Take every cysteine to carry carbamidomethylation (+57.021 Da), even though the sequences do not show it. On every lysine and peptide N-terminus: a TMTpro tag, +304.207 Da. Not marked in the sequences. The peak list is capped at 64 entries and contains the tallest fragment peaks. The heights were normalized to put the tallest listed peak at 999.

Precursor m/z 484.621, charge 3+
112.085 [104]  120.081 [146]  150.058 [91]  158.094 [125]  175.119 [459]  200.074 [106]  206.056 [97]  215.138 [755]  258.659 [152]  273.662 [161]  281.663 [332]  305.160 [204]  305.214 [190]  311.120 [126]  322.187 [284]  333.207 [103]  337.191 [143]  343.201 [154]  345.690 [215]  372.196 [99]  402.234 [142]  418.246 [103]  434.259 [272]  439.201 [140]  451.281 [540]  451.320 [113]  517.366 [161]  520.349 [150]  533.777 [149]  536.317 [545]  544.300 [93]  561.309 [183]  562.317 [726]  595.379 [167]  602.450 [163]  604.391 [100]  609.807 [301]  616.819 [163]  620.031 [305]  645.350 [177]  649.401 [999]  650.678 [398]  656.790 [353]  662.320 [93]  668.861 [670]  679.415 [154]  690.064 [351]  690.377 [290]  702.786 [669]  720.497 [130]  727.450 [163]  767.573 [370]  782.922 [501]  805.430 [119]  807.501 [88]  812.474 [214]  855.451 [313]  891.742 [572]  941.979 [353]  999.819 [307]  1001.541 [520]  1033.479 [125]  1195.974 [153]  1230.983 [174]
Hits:
  EQQILTLFR	99%
Mods: only the fixed ones
Calculated mass: 1450.8469 Da
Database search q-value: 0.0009
From protein: Endoribonuclease LACTB2 (LACTB2, Q53H82)
Residues: 221-229
Residues whose order the peaks leave open: T6-L7
Peak annotations:
112.085 [104](R-NH3 immonium)  120.081 [146](F immonium)  150.058 [91](unassigned)  158.094 [125](y1-NH3)  175.119 [459](y1)  200.074 [106](unassigned)  206.056 [97](unassigned)  215.138 [755](unassigned)  258.659 [152](unassigned)  273.662 [161](unassigned)  281.663 [332](unassigned)  305.160 [204](y2-NH3)  305.214 [190](whole tag)  311.120 [126](unassigned)  322.187 [284](y2)  333.207 [103](unassigned)  337.191 [143](unassigned)  343.201 [154](unassigned)  345.690 [215](unassigned)  372.196 [99](unassigned)  402.234 [142](unassigned)  418.246 [103](y3-NH3)  434.259 [272](b1)  439.201 [140](unassigned)  451.281 [540](unassigned)  451.320 [113](unassigned)  517.366 [161](unassigned)  520.349 [150](unassigned)  533.777 [149](unassigned)  536.317 [545](y4)  544.300 [93](b2-H2O)  561.309 [183](unassigned)  562.317 [726](b2)  595.379 [167](unassigned)  602.450 [163](unassigned)  604.391 [100](unassigned)  609.807 [301](unassigned)  616.819 [163](unassigned)  620.031 [305](unassigned)  645.350 [177](unassigned)  649.401 [999](y5)  650.678 [398](unassigned)  656.790 [353](unassigned)  662.320 [93](unassigned)  668.861 [670](unassigned)  679.415 [154](unassigned)  690.064 [351](unassigned)  690.377 [290](b3)  702.786 [669](unassigned)  720.497 [130](unassigned)  727.450 [163](unassigned)  767.573 [370](unassigned)  782.922 [501](unassigned)  805.430 [119](unassigned)  807.501 [88](unassigned)  812.474 [214](unassigned)  855.451 [313](unassigned)  891.742 [572](unassigned)  941.979 [353](unassigned)  999.819 [307](unassigned)  1001.541 [520](unassigned)  1033.479 [125](unassigned)  1195.974 [153](unassigned)  1230.983 [174](unassigned)

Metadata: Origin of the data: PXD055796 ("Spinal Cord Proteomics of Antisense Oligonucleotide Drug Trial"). Sample from Homo sapiens. Proteolysis was carried out with trypsin. Acquisition details: instrument Orbitrap Astral, fragmentation HCD.